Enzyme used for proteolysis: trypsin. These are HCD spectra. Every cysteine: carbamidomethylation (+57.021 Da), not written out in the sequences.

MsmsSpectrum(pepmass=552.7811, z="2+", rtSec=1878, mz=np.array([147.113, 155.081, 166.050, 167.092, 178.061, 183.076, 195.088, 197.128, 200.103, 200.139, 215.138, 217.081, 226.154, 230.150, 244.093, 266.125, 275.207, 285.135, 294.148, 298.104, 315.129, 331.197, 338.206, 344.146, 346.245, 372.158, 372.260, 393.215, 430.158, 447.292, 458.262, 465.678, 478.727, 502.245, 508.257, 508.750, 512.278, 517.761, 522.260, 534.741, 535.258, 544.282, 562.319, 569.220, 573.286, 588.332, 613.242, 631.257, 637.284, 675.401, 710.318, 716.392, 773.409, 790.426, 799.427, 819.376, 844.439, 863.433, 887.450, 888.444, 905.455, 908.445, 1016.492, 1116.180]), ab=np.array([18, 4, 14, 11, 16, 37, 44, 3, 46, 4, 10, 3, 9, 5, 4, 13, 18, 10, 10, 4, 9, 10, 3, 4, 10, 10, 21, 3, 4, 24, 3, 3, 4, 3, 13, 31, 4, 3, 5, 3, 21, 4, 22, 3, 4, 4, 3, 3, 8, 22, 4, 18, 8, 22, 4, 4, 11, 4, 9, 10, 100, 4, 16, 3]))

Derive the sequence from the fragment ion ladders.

The precursor appears at m/z 552.7811 with charge 2+; its neutral mass is 1103.548 Da.

y-ion ladder, read starting at the C-terminus, from H2O plus a proton (19.018):
y1 147.113: +128.095 = K
y2 275.207: +128.094 = K
y3 346.245: +71.038 = A
y4 447.292: +101.047 = T
y5 562.319: +115.027 = D
y6 675.401: +113.082 = L/I
y7 790.426: +115.025 = D
y8 905.455: +115.029 = D
What is left from the last y ion to MH+: 199.10 = possibly A + Q

For the b series, read from the N-terminus and start from a proton (1.007):
b2 200.103: +199.096 = possibly A + Q
b3 315.129: +115.026 = D
b4 430.158: +115.029 = D

Reading, N- to C-terminus: [199.096]DDLDTAKK (unresolved stretches are given as masses). L is written for L/I.

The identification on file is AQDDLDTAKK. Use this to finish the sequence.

199.096: AQ, 199.096 by calculation
The peptide's calculated mass is 1103.546 Da.

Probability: 99%
Interpreted peaks: y_1 = 147.11, b_2-NH3 = 183.08, b_2 = 200.10, int. AK = 200.14, int. DT = 217.08, int. QD = 244.09, y_2 = 275.21, b_3-NH3 = 298.10, b_3 = 315.13, y_6^2+ = 338.21, int. DDL = 344.15, y_3 = 346.25, b_4 = 430.16, y_4 = 447.29, y_9-H2O^2+ = 508.26, y_9-NH3^2+ = 508.75, y_5 = 562.32, y_6 = 675.40, y_7-NH3 = 773.41, y_7 = 790.43, y_8-H2O = 887.45, y_8 = 905.46, y_9-NH3 = 1016.49